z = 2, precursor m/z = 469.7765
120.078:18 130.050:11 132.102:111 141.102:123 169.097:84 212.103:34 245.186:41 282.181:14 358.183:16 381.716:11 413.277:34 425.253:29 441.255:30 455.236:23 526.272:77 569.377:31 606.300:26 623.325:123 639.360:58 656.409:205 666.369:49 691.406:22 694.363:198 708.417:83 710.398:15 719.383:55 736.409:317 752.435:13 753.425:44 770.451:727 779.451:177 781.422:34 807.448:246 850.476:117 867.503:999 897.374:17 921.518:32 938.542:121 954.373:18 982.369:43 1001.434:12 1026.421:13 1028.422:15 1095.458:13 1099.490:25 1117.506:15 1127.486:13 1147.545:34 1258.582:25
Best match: APNSRPALL, firm, 99%
Formula: C41H71N13O12
Monoisotopic mass: 937.5345 Da
Precursor mass error: +4.2 ppm
Bond coverage: 8 of 8
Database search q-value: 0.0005
Taxon: Homo sapiens
Measured neutral mass: 937.538 Da
Residues whose order the peaks leave open: none
What each peak is: y1 = 132.10, a2 = 141.10, b2 = 169.10, internal PN = 212.10, y2 = 245.19, internal PAL = 282.18, internal NSR = 358.18, y4 = 413.28, y8-H2O^2 = 425.25, internal PNSR = 455.24, b5 = 526.27, y5 = 569.38, b6-NH3 = 606.30, b6 = 623.33, y6 = 656.41, a7 = 666.37, b7 = 694.36, y7-H2O = 752.44, y7-NH3 = 753.43, y7 = 770.45, a8 = 779.45, b8 = 807.45, y8-NH3 = 850.48, y8 = 867.50, precursor = 938.54

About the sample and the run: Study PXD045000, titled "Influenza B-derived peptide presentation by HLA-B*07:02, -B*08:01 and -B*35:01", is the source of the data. Biological source: Homo sapiens. The sample: strain: C1R.B*07:02; material: B-lymphoblastoid cells; genotype: transfected with HLA-B*07:02; treatment: uninfected; extract: HLA class I peptides immunopurified with W6/32 antibody; fraction: pool 5. Take into account that no protease digestion was applied to these peptides. Analysis was carried out on Q Exactive.